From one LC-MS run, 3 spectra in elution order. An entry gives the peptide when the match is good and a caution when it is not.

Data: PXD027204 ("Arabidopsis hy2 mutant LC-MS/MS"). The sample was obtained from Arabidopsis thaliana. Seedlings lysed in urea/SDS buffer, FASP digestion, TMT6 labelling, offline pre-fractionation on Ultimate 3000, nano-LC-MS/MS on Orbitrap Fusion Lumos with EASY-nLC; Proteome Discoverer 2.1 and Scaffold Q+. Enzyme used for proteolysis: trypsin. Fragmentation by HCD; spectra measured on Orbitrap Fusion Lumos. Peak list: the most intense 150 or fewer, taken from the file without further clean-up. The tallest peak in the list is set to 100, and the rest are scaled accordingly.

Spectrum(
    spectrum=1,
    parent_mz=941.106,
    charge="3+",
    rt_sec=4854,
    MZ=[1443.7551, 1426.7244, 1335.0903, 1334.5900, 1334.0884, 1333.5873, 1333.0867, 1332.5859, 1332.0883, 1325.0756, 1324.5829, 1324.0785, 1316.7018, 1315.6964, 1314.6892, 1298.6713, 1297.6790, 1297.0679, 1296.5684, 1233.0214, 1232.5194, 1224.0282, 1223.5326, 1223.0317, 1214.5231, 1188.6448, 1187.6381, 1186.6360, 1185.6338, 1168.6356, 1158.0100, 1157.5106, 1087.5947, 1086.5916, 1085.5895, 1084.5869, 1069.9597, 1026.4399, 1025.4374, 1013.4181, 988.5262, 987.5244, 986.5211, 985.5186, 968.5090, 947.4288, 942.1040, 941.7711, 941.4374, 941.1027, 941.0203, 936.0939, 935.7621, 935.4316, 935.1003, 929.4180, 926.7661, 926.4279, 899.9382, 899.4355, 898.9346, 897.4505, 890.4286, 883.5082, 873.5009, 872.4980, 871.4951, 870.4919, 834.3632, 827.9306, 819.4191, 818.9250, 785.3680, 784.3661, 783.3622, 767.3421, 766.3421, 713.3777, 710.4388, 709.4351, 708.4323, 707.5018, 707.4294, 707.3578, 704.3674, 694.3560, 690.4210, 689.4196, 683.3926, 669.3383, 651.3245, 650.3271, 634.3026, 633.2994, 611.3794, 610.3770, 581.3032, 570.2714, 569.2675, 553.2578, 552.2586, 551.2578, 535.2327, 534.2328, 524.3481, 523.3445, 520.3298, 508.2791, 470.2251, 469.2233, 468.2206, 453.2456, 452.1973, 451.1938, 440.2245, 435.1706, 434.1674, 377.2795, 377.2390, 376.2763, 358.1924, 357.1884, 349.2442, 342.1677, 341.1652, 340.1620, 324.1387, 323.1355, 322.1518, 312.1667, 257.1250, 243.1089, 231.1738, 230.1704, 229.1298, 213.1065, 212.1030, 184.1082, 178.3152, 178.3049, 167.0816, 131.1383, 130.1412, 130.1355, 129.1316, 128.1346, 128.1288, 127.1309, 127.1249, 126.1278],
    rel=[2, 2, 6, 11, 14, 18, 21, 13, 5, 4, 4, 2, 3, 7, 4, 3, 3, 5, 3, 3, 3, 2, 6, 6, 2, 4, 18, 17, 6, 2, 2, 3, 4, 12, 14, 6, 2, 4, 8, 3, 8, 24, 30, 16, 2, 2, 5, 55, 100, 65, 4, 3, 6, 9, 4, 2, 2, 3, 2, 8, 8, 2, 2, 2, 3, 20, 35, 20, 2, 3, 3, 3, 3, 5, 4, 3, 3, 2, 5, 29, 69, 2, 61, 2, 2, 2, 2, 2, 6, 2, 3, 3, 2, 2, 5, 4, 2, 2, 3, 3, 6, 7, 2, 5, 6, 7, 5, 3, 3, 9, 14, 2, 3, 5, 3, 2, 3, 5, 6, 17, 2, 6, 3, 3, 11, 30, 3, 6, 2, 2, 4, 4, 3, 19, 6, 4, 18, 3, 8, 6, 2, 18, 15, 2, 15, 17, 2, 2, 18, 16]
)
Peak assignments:
376.2763 → y1+
520.3298 → y3+
683.3926 → y4+
883.5082 → y6+
898.9346 → y16++
1157.5106 → y21++
1223.0317 → y22++
377.2390 → b1+
508.2791 → b2+
1025.4374 → b7+
890.4286 → y16-NH3++
1214.5231 → y22-NH3++
349.2442 → a1+
935.1003 → p-H2O+++
935.4316 → p-NH3+++
941.1027 → p+++
230.1704 → cleaved tag
126.1278 → reporter ion
127.1249 → reporter ion
127.1309 → reporter ion
128.1288 → reporter ion
128.1346 → reporter ion
129.1316 → reporter ion
130.1355 → reporter ion
130.1412 → reporter ion
131.1383 → reporter ion
231.1738 → cleaved tag M+1
377.2795 → y1+ M+1
899.4355 → y16++ M+1
899.9382 → y16++ M+2
935.7621 → p-NH3+++ M+1
936.0939 → p-NH3+++ M+2
941.4374 → p+++ M+1
941.7711 → p+++ M+2
942.1040 → p+++ M+3
1026.4399 → b7+ M+1
1158.0100 → y21++ M+1
1223.5326 → y22++ M+1
1224.0282 → y22++ M+2
Rank 1: [TMT6plex]-FMC[Carbamidomethyl]QGGDFTAGNGTGGESIYGSK[TMT6plex] with a sodium ion in place of a proton (+21.982 Da); the site is not settled
Match confidence: low
Runners-up: none found

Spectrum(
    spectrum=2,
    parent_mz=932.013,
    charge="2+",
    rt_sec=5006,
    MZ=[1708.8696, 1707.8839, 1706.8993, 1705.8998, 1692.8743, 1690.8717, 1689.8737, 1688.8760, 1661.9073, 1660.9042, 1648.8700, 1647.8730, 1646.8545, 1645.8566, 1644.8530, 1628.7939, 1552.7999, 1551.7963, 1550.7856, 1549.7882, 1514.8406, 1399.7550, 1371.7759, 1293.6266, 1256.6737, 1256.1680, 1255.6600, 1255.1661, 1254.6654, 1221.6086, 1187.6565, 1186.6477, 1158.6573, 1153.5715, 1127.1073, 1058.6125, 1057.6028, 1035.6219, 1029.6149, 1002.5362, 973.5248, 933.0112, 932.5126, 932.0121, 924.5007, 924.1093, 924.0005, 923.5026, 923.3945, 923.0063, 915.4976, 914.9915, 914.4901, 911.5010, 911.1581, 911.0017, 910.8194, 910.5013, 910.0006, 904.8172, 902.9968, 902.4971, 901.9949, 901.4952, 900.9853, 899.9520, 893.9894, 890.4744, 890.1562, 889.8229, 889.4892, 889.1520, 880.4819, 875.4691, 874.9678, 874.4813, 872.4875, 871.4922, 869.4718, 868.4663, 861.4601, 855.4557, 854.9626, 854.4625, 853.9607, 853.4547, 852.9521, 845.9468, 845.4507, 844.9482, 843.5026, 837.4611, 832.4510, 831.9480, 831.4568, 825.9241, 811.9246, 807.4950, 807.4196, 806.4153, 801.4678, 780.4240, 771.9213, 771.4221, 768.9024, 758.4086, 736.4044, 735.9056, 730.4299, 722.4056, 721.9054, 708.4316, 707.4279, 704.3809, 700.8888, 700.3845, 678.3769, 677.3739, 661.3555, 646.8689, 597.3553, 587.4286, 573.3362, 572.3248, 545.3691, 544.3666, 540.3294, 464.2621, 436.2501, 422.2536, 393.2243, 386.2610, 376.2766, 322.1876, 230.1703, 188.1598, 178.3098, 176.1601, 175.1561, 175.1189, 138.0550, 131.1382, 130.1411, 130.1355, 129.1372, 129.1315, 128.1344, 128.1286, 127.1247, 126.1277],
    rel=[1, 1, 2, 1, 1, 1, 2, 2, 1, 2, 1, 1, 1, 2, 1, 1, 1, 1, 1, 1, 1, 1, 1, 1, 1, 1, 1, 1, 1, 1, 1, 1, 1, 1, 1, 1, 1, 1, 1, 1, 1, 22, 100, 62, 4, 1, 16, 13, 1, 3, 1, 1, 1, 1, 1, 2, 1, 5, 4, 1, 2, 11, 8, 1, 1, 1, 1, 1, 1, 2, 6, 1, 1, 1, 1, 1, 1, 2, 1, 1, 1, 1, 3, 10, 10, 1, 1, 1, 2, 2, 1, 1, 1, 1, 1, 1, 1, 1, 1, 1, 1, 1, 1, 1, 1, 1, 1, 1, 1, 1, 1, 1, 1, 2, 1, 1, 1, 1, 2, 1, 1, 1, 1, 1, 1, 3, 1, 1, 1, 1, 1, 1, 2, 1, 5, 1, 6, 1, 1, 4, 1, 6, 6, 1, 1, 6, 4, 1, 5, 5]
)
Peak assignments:
175.1189 → y1+
322.1876 → y2+
393.2243 → y3+
464.2621 → y4+
677.3739 → y6+
806.4153 → y7+
587.4286 → b1+
1057.6028 → b5+
1186.6477 → b6+
1399.7550 → b8+
700.3845 → b8++
735.9056 → b9++
771.4221 → b10++
844.9482 → b11++
1029.6149 → a5+
1158.6573 → a6+
923.0063 → p-H2O++
923.5026 → p-NH3++
932.0121 → p++
230.1703 → cleaved tag
126.1277 → reporter ion
127.1247 → reporter ion
128.1286 → reporter ion
128.1344 → reporter ion
129.1315 → reporter ion
129.1372 → reporter ion
130.1355 → reporter ion
130.1411 → reporter ion
131.1382 → reporter ion
678.3769 → y6+ M+1
700.8888 → b8++ M+1
736.4044 → b9++ M+1
771.9213 → b10++ M+1
807.4196 → y7+ M+1
845.4507 → b11++ M+1
845.9468 → b11++ M+2
924.0005 → p-NH3++ M+1
924.5007 → p-NH3++ M+2
932.5126 → p++ M+1
933.0112 → p++ M+2
1058.6125 → b5+ M+1
1187.6565 → b6+ M+1
Rank 1: [TMT6plex]-K[TMT6plex]TFAEEVNAAFR and a sodium ion in place of a proton (+21.982 Da), position not fixed by the fragments
Match confidence: medium
Runners-up: none found

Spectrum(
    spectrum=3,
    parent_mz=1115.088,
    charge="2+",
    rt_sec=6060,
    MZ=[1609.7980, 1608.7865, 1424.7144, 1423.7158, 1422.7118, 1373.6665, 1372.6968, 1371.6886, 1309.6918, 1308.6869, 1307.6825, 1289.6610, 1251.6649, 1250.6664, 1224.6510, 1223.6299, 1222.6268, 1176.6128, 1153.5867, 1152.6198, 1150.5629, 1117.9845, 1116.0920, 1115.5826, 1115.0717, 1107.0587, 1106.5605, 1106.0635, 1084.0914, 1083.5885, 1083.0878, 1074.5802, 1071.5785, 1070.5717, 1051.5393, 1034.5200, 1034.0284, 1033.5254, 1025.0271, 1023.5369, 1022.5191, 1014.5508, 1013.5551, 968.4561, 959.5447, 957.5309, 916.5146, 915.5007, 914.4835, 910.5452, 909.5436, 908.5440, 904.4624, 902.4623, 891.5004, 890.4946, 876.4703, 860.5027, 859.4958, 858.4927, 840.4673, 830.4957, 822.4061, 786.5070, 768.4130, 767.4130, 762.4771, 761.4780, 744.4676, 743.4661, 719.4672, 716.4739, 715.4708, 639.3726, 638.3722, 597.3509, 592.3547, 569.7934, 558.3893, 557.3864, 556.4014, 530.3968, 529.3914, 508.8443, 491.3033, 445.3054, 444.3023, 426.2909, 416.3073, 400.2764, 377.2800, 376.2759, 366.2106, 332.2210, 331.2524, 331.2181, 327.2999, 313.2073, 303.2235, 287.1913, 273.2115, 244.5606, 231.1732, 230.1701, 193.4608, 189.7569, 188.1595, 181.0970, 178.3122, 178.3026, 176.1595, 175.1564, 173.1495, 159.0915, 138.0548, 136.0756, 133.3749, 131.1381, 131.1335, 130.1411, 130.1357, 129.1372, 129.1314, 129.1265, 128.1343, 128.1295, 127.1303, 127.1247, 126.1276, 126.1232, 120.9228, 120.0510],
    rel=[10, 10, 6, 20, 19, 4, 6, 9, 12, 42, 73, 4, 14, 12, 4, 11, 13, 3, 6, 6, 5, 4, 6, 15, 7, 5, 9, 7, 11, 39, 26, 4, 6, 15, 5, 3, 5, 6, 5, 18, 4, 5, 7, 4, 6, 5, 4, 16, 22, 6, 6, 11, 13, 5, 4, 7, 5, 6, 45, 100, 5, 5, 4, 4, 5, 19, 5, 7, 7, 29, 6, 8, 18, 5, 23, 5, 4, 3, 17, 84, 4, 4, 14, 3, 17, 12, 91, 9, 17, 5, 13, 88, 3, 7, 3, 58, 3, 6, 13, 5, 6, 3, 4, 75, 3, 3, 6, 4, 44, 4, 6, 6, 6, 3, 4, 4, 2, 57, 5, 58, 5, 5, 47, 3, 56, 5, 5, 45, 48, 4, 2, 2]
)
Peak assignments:
376.2759 → y1+
491.3033 → y2+
638.3722 → y3+
767.4130 → y4+
914.4835 → y5+
1013.5551 → y6+
1070.5717 → y7+
1371.6886 → y10+
331.2181 → b1+
444.3023 → b2+
557.3864 → b3+
743.4661 → b4+
858.4927 → b5+
1250.6664 → y9-CH4SO+
1307.6825 → y10-CH4SO+
1422.7118 → y11-CH4SO+
1608.7865 → y12-CH4SO+
426.2909 → b2-H2O+
1152.6198 → b9-CH4SO+
303.2235 → a1+
416.3073 → a2+
529.3914 → a3+
715.4708 → a4+
830.4957 → a5+
1083.0878 → p-CH4SO++
159.0915 → immonium W
230.1701 → cleaved tag
126.1232 → reporter ion
126.1276 → reporter ion
127.1247 → reporter ion
127.1303 → reporter ion
128.1295 → reporter ion
128.1343 → reporter ion
129.1265 → reporter ion
129.1314 → reporter ion
129.1372 → reporter ion
130.1357 → reporter ion
130.1411 → reporter ion
131.1335 → reporter ion
131.1381 → reporter ion
231.1732 → cleaved tag M+1
332.2210 → b1+ M+1
377.2800 → y1+ M+1
445.3054 → b2+ M+1
530.3968 → a3+ M+1
558.3893 → b3+ M+1
639.3726 → y3+ M+1
716.4739 → a4+ M+1
744.4676 → b4+ M+1
768.4130 → y4+ M+1
859.4958 → b5+ M+1
860.5027 → b5+ M+2
1014.5508 → y6+ M+1
1071.5785 → y7+ M+1
1083.5885 → p-CH4SO++ M+1
1084.0914 → p-CH4SO++ M+2
1251.6649 → y9-CH4SO+ M+1
1308.6869 → y10-CH4SO+ M+1
1309.6918 → y10-CH4SO+ M+2
1372.6968 → y10+ M+1
1423.7158 → y11-CH4SO+ M+1
1424.7144 → y11-CH4SO+ M+2
1609.7980 → y12-CH4SO+ M+1
Rank 1: [TMT6plex]-TIIWN[Deamidated]GPM[Oxidation]GVFEFDK[TMT6plex]
Match confidence: fairly high
Runners-up: none found